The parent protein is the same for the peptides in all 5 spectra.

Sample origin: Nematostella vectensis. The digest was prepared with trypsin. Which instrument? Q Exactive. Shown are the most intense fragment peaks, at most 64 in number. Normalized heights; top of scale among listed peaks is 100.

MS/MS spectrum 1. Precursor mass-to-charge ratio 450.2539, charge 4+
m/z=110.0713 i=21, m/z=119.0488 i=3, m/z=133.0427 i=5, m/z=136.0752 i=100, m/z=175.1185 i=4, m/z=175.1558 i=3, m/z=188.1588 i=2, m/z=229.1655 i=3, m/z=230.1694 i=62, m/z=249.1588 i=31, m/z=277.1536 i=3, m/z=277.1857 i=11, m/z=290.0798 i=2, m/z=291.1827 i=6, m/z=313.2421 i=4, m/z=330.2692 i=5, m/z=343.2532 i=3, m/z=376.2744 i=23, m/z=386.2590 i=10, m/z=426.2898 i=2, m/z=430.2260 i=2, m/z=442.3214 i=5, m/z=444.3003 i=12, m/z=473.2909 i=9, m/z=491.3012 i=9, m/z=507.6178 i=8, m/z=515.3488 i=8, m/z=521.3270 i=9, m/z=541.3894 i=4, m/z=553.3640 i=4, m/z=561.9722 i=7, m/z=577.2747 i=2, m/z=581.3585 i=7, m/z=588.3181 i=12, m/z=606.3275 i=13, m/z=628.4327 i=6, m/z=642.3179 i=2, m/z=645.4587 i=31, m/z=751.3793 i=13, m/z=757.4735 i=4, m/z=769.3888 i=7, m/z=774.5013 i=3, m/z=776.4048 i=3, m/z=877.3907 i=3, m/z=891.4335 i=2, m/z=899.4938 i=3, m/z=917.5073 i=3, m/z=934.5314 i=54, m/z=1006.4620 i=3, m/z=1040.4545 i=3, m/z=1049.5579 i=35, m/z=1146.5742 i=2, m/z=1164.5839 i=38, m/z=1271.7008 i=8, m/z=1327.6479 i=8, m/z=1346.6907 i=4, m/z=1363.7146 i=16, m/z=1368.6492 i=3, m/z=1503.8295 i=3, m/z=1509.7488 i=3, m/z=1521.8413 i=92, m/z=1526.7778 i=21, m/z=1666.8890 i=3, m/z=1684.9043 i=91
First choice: IYK[TMT6plex]DDC[Carbamidomethyl]ELRK[TMT6plex] (99%)
What each peak is:
mz,ion
376.2744,y1
645.4587,y3
774.5013,y4
934.5314,y5
1049.5579,y6
1164.5839,y7
1521.8413,y8
1684.9043,y9
277.1536,b2
577.2747,b7^2
515.3488,y2-NH3
628.4327,y3-NH3
757.4735,y4-NH3
917.5073,y5-NH3
1146.5742,y7-H2O
1503.8295,y8-H2O
1666.8890,y9-H2O
249.1588,a2
899.4938,parent^2
290.0798,C[Carbamidomethyl]E internal
473.2909,K[TMT6plex]D internal
521.3270,YK[TMT6plex] internal
588.3181,K[TMT6plex]DD internal
751.3793,YK[TMT6plex]DD internal
133.0427,immonium C(cam)
136.0752,immonium Y
230.1694,intact tag

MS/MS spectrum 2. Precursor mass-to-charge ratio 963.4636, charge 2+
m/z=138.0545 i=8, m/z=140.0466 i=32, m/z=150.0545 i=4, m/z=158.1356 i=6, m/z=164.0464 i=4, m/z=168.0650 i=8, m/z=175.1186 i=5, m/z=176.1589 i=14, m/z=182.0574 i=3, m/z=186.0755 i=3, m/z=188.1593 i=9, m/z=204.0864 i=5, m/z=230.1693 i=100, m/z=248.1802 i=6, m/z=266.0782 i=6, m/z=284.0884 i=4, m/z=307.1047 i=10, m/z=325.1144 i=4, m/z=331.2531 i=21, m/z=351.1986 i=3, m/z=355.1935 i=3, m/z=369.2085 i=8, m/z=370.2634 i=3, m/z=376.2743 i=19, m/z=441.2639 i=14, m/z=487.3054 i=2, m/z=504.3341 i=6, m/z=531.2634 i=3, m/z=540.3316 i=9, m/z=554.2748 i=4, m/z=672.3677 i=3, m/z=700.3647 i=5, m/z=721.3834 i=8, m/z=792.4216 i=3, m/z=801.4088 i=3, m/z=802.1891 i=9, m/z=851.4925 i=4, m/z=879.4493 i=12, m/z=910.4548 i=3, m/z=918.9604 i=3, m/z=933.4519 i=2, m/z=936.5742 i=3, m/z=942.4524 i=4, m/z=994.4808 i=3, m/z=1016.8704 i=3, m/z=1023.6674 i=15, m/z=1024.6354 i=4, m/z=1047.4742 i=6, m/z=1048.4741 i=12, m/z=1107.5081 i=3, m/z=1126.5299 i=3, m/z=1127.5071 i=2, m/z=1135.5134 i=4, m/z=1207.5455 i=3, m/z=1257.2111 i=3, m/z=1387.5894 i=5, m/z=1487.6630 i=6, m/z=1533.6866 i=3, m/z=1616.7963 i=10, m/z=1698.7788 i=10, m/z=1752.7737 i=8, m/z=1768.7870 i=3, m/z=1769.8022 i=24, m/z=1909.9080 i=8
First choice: [TMT6plex]-PNVC[Carbamidomethyl]TMDSAGC[Carbamidomethyl]QK[TMT6plex] (99%)
What each peak is:
mz,ion
376.2743,y1
504.3341,y2
721.3834,y4
792.4216,y5
879.4493,y6
994.4808,y7
441.2639,b2
540.3316,b3
700.3647,b4
801.4088,b5
1047.4742,b7
487.3054,y2-NH3
1107.5081,y8-H2O
672.3677,a4
230.1693,intact tag

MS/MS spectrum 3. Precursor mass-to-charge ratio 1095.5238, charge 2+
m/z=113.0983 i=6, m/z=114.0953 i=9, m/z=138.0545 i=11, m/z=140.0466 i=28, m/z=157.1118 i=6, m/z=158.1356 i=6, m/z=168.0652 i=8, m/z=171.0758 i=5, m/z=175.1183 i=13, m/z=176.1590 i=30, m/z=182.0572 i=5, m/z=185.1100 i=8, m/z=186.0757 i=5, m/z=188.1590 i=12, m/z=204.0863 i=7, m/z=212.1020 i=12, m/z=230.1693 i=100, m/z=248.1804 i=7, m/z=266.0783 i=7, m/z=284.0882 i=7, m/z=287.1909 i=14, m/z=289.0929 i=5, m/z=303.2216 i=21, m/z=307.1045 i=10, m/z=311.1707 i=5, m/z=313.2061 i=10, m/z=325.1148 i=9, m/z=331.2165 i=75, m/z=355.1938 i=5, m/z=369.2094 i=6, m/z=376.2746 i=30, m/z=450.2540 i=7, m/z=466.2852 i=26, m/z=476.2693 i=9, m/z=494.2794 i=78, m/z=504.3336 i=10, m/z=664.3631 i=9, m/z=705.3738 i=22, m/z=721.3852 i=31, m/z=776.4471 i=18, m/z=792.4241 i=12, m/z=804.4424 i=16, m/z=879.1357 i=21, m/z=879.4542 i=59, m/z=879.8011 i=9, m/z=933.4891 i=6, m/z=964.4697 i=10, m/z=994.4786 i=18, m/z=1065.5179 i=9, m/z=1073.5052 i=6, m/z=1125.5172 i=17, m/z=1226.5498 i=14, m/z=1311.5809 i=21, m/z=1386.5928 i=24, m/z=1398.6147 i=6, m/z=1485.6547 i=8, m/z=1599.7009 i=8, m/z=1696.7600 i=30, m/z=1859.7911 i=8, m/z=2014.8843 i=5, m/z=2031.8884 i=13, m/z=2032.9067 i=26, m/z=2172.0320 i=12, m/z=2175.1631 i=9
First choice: [TMT6plex]-TYPNVC[Carbamidomethyl]TMDSAGC[Carbamidomethyl]QK[TMT6plex] (99%)
What each peak is:
mz,ion
376.2746,y1
504.3336,y2
664.3631,y3
721.3852,y4
792.4241,y5
879.4542,y6
994.4786,y7
1125.5172,y8
1386.5928,y10
1485.6547,y11
1599.7009,y12
1696.7600,y13
331.2165,b1
494.2794,b2
705.3738,b4
804.4424,b5
964.4697,b6
1065.5179,b7
1311.5809,b9
1398.6147,b10
476.2693,b2-H2O
303.2216,a1
466.2852,a2
776.4471,a5
212.1020,PN internal
289.0929,C[Carbamidomethyl]Q internal
311.1707,PNV internal
230.1693,intact tag

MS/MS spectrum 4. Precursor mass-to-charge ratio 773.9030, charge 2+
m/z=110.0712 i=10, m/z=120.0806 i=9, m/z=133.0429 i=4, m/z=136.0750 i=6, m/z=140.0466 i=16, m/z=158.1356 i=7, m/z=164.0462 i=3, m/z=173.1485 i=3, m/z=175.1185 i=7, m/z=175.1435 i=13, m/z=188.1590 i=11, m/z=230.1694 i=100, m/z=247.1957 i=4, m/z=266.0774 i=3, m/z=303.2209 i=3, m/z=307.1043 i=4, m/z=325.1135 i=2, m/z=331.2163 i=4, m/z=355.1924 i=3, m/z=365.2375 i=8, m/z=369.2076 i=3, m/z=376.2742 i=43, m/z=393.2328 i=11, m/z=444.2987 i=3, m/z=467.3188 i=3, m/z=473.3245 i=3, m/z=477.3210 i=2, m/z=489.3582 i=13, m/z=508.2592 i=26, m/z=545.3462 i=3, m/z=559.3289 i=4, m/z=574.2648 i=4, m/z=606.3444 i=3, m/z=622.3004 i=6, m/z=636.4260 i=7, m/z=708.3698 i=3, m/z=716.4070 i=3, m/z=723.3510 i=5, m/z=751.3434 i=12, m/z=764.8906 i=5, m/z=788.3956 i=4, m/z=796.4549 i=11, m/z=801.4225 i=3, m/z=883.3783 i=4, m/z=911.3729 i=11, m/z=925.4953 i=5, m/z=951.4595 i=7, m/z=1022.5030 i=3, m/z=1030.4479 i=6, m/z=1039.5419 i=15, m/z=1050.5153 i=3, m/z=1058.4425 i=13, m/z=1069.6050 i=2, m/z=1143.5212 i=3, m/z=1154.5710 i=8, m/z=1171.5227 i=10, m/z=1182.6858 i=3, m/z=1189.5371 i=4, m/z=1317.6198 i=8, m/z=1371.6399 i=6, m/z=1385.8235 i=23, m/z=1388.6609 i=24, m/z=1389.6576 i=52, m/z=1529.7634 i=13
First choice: [TMT6plex]-YDNEC[Carbamidomethyl]FLK[TMT6plex] (99%)
What each peak is:
mz,ion
376.2742,y1
489.3582,y2
636.4260,y3
796.4549,y4
925.4953,y5
1039.5419,y6
1154.5710,y7
393.2328,b1
508.2592,b2
622.3004,b3
751.3434,b4
911.3729,b5
1058.4425,b6
1171.5227,b7
365.2375,a1
723.3510,a4
883.3783,a5
1030.4479,a6
764.8906,parent-H2O^2
120.0806,immonium F
133.0429,immonium C(cam)
136.0750,immonium Y
230.1694,intact tag

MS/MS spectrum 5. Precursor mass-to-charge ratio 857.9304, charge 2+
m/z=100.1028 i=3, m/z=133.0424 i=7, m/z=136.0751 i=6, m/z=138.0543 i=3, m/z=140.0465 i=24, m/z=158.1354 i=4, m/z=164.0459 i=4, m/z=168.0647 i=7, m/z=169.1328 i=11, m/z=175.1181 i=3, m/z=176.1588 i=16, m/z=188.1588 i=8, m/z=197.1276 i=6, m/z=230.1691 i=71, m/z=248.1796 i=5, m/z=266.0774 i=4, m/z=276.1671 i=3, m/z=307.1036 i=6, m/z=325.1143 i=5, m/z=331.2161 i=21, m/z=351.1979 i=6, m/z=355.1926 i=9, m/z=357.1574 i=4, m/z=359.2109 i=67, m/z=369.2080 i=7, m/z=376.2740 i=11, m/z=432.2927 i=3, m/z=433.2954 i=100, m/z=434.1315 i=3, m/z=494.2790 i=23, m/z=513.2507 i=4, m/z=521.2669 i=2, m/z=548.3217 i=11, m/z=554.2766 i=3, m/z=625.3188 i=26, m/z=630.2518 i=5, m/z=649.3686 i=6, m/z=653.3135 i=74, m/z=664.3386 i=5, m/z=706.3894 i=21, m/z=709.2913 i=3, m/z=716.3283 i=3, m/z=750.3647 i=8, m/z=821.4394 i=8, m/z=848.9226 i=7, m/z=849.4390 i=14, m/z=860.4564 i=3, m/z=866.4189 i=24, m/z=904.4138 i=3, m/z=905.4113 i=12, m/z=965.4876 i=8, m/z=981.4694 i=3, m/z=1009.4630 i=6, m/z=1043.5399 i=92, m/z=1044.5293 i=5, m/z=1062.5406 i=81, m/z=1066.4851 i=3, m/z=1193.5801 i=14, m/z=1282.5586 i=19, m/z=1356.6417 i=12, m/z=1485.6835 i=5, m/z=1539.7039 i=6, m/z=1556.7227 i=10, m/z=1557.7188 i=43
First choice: [TMT6plex]-EYMPVC[Carbamidomethyl]GTDGK[TMT6plex] (99%)
What each peak is:
mz,ion
376.2740,y1
433.2954,y2
548.3217,y3
649.3686,y4
706.3894,y5
866.4189,y6
965.4876,y7
1062.5406,y8
1193.5801,y9
1356.6417,y10
359.2109,b1
653.3135,b3
750.3647,b4
849.4390,b5
1009.4630,b6
1066.4851,b7
1282.5586,b9
1044.5293,y8-H2O
331.2161,a1
494.2790,a2
625.3188,a3
821.4394,a5
981.4694,a6
848.9226,parent-H2O^2
169.1328,PV-CO internal
197.1276,PV internal
357.1574,PVC[Carbamidomethyl] internal
434.1315,C[Carbamidomethyl]GTD internal
630.2518,PVC[Carbamidomethyl]GTD internal
133.0424,immonium C(cam)
136.0751,immonium Y
230.1691,intact tag

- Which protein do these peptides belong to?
  Kazal-like domain-containing protein (NEMVEDRAFT_v1g113718, A7SCV7).

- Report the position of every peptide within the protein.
  EYMPVCGTDGK (8-18), IYKDDCELRK (176-185), TYPNVCTMDSAGCQK (232-246), PNVCTMDSAGCQK (234-246), YDNECFLK (279-286).

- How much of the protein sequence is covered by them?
  Covered: 44 of 312 residues = 14%.